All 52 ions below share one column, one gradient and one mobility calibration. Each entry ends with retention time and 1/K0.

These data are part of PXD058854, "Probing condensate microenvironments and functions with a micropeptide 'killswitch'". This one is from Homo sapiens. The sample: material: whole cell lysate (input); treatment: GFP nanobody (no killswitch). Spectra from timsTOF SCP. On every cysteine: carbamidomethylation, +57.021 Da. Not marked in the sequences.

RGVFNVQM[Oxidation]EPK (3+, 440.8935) RT 27.4 min; 1/K0 = 0.761
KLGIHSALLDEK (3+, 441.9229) RT 25.5 min; 1/K0 = 0.798
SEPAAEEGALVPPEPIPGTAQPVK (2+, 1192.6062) RT 39.8 min; 1/K0 = 1.276
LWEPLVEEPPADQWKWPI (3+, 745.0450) RT 61.9 min; 1/K0 = 0.899
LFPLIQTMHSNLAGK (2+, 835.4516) RT 44.3 min; 1/K0 = 1.142
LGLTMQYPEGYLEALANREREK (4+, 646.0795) RT 47.5 min; 1/K0 = 0.869
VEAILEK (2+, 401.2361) RT 20.0 min; 1/K0 = 0.755
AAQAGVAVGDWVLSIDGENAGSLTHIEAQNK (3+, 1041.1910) RT 51.7 min; 1/K0 = 1.234
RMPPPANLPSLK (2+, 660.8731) RT 29.6 min; 1/K0 = 0.987
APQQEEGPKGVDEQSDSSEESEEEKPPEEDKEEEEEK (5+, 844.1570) RT 15.2 min; 1/K0 = 0.999
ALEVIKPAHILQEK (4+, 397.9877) RT 31.5 min; 1/K0 = 0.764
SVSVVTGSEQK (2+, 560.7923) RT 14.7 min; 1/K0 = 0.875
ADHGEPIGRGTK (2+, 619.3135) RT 10.8 min; 1/K0 = 0.950
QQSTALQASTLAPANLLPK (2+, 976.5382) RT 45.7 min; 1/K0 = 1.184
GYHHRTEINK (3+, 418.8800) RT 10.2 min; 1/K0 = 0.704
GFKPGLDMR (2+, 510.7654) RT 23.9 min; 1/K0 = 0.857
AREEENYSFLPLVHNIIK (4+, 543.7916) RT 48.5 min; 1/K0 = 0.824
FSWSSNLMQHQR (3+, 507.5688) RT 32.4 min; 1/K0 = 0.771
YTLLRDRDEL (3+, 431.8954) RT 28.7 min; 1/K0 = 0.713
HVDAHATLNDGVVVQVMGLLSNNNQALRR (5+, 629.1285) RT 53.4 min; 1/K0 = 0.909
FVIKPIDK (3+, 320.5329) RT 25.7 min; 1/K0 = 0.700
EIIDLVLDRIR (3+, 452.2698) RT 50.7 min; 1/K0 = 0.787
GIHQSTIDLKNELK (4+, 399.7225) RT 25.3 min; 1/K0 = 0.748
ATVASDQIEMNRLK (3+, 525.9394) RT 25.0 min; 1/K0 = 0.820
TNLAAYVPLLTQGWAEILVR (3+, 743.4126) RT 63.9 min; 1/K0 = 1.001
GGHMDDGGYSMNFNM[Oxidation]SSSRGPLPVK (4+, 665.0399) RT 36.4 min; 1/K0 = 0.926
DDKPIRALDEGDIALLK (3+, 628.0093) RT 40.1 min; 1/K0 = 0.844
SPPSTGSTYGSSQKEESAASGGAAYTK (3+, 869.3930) RT 16.1 min; 1/K0 = 1.115
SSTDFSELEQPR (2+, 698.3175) RT 27.4 min; 1/K0 = 0.985
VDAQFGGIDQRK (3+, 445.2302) RT 20.0 min; 1/K0 = 0.754
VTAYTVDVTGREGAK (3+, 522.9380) RT 21.5 min; 1/K0 = 0.818
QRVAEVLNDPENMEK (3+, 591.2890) RT 25.8 min; 1/K0 = 0.821
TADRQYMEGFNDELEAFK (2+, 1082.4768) RT 41.7 min; 1/K0 = 1.190
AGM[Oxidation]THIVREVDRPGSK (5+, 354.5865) RT 16.6 min; 1/K0 = 0.682
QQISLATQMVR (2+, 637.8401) RT 32.0 min; 1/K0 = 0.941
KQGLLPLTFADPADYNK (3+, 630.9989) RT 45.2 min; 1/K0 = 0.819
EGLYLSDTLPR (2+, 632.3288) RT 38.4 min; 1/K0 = 0.972
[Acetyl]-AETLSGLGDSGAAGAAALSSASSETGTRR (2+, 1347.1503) RT 41.2 min; 1/K0 = 1.420
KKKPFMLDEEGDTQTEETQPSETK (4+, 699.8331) RT 19.9 min; 1/K0 = 0.891
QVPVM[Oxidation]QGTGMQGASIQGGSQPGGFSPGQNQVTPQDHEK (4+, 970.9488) RT 34.2 min; 1/K0 = 1.101
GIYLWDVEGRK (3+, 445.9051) RT 37.3 min; 1/K0 = 0.746
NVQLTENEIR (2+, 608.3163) RT 23.9 min; 1/K0 = 0.919
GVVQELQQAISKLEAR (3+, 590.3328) RT 58.6 min; 1/K0 = 0.849
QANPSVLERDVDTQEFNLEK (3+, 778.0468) RT 37.6 min; 1/K0 = 0.937
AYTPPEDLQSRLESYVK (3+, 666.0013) RT 40.6 min; 1/K0 = 0.877
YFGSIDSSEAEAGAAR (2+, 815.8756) RT 27.2 min; 1/K0 = 1.053
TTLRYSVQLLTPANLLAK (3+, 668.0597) RT 50.1 min; 1/K0 = 0.950
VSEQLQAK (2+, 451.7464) RT 12.5 min; 1/K0 = 0.793
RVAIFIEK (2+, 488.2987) RT 26.8 min; 1/K0 = 0.853
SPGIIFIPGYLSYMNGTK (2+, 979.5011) RT 57.6 min; 1/K0 = 1.175
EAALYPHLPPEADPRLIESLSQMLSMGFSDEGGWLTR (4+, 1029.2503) RT 63.4 min; 1/K0 = 0.977
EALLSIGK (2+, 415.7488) RT 30.6 min; 1/K0 = 0.762